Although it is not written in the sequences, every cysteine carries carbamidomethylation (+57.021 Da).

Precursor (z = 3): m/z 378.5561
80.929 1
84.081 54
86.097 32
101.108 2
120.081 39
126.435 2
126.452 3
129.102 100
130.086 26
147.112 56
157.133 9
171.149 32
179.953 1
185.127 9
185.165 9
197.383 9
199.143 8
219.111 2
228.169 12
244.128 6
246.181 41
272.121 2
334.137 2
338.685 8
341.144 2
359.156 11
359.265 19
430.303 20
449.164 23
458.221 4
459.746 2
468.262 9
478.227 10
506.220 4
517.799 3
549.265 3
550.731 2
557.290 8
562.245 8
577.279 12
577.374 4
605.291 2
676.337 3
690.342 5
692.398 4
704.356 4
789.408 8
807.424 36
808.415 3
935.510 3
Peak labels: y1 +K = 147.112, y2 +V = 246.181, y3 +I = 359.265, y4 +A = 430.303, y5 +F = 577.374, y6 +D = 692.398, y7 +D = 807.424, y8 +K = 935.510, y8^2+ = 468.262, y9^2+ +V = 517.799, b2 +VV = 199.143, b5 +KDD = 557.290, b6 +F = 704.356, y1-H2O = 129.102, y1-NH3 = 130.086, y2-H2O = 228.169, y7-H2O = 789.408, y8-NH3^2+ = 459.746, a2 = 171.149, internal-AI-CO = 157.133, internal-AI = 185.127, internal-FA = 219.111, internal-KD = 244.128, internal-DFA = 334.137, internal-KDD = 359.156, internal-DDFA = 449.164, internal-VKDD = 458.221, internal-KDDF = 506.220, immonium K-NH3 = 84.081, immonium L/I = 86.097, immonium K = 101.108, immonium F = 120.081
Possible sequences:
* VVKDDFAIVK, confident, 99%
Mods: none
Chemical formula: C53H88N12O15
Theoretical neutral mass: 1132.6492 Da
Precursor error: -2.4 ppm
Share of listed intensity explained: 87%
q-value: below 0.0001
Source protein: Transcription elongation factor Spt6 (SMACR_06525, A0A8S8ZCZ9)
Stretches of unproven order: none

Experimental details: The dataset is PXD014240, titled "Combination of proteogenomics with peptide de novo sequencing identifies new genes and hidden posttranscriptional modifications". This sample is of Sordaria macrospora origin. Conditions of this sample: strain: R19027 (wild type); genotype: wild type; genome: PRJNA391581; material: mycelium; time: 7 days; medium: BMM liquid medium; method: trypsin digestion, pH 8. enzyme=trypsin.